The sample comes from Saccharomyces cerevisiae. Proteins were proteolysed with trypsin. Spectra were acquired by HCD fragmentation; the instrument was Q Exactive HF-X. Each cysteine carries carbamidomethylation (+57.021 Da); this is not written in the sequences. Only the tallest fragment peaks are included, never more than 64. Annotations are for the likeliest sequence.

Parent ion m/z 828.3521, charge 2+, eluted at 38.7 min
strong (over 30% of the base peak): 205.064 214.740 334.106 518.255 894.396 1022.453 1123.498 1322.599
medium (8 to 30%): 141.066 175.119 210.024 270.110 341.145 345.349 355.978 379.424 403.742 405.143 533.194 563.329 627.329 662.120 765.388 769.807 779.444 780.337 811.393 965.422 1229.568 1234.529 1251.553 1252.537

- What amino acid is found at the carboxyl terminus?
  The residue is arginine (R).

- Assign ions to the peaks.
  y1 +R at 175.12 | y4 +DVE at 518.26 | y6 +FD at 780.34 | y7 +N at 894.40 | y8 +A at 965.42 | y9 +G at 1022.45 | y10 +T at 1123.50 | y11 +Q at 1251.55 | y12 +A at 1322.60 | b2 +M[Oxidation]G at 205.06 | b3 +E at 334.11 | b4 +A at 405.14 | b5 +Q at 533.19 | y11-NH3 at 1234.53 | b2-CH4SO at 141.07 | b3-CH4SO at 270.11 | b4-CH4SO at 341.15

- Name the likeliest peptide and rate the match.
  {"M[Oxidation]GEAQTGANFDDVER": 0.99}